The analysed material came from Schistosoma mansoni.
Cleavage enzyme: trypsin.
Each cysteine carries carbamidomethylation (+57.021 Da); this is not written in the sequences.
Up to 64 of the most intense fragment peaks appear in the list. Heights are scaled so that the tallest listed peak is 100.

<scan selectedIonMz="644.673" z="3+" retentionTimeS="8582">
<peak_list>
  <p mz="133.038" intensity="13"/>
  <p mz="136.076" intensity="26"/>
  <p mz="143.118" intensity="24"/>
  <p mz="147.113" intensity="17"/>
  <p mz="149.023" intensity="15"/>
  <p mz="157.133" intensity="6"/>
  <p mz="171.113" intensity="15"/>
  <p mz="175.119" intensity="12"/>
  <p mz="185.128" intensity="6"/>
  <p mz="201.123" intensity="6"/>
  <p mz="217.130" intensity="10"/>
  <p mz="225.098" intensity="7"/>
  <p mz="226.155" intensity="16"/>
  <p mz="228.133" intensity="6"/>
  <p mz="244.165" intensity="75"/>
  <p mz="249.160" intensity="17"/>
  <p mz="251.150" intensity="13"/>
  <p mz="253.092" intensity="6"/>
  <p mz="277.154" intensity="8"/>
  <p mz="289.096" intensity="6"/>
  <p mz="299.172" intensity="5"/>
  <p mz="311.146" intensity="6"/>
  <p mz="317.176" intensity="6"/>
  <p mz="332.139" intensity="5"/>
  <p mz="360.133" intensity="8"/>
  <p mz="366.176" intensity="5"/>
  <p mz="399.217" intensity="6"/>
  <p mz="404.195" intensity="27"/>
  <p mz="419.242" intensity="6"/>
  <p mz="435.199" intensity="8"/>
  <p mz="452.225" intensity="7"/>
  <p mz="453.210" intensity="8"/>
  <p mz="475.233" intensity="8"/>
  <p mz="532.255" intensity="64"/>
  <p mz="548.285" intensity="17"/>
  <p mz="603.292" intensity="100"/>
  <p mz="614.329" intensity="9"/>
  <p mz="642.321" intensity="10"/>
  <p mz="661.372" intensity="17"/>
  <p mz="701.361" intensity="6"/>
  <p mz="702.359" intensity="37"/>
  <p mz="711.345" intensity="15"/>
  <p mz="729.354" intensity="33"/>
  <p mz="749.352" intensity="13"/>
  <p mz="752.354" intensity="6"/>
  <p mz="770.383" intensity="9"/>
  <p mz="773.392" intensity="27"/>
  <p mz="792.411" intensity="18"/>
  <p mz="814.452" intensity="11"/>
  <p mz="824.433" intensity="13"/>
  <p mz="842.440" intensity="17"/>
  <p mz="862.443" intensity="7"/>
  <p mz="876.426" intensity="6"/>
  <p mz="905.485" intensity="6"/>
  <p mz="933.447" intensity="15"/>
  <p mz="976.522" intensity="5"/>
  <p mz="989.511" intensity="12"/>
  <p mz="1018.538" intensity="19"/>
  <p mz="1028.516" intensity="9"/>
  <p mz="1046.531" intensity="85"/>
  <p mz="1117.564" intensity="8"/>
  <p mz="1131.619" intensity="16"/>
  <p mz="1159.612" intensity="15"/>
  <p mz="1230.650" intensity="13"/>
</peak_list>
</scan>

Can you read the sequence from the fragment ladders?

A precursor at m/z 644.673 with charge 3+ means a neutral mass of 1930.997 Da.

The y ladder begins at 19.018 (water plus a proton) and is read from the C-terminus:
y1 147.113: +128.095 = K
y2 244.165: +97.052 = P
y3 404.195: +160.030 = C(+57.02)
y4 475.233: +71.038 = A
y5 532.255: +57.022 = G
y6 603.292: +71.037 = A
y7 702.359: +99.067 = V
y8 773.392: +71.033 = A
Whole peptide (MH+) minus the last y ion: 1158.61 = an unresolved gap

b series (read from the N-terminus; start 1.007, a proton):
b2 277.154: +276.147 = possibly L/I + Y (order not shown)
b ion 642.321: +365.167 = an unresolved gap
b ion 729.354: +87.033 = S
b ion 842.440: +113.086 = L/I
b ion 989.511: +147.071 = F
b ion 1046.531: +57.020 = G
b ion 1159.612: +113.081 = L/I
b ion 1230.650: +71.038 = A

These steps get as far as <gap 276.147><gap 365.167>SLFGLAVAGACPK, leaving the gaps open. L is written for L/I.

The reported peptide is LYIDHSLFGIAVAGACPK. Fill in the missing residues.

276.147: LY, 276.147 by calculation
365.167: IDH, 365.170 by calculation
Its calculated mass is 1930.998 Da, and the precursor gives 1930.997.

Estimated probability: 99%
Marked peaks: 136.076 Y immonium, 143.118 internal GI-28, 147.113 y1, 157.133 internal IA-28, 171.113 internal GI, 185.128 internal IA, 201.123 internal SL, 225.098 internal HS, 226.155 y2-18, 228.133 internal VAG, 244.165 y2, 249.160 a2, 253.092 internal DH, 277.154 b2, 289.096 internal GAC, 299.172 internal AVAG, 360.133 internal AGAC, 366.176 internal IDH, 404.195 y3, 453.210 internal IDHS, 475.233 y4, 532.255 y5, 603.292 y6, 614.329 a5, 642.321 b5, 701.361 a6, 702.359 y7, 711.345 b6-18, 729.354 b6, 773.392 y8, 824.433 b7-18, 842.440 b7, 989.511 b8, 1018.538 a9, 1028.516 b9-18, 1046.531 b9, 1131.619 a10, 1159.612 b10, 1230.650 b11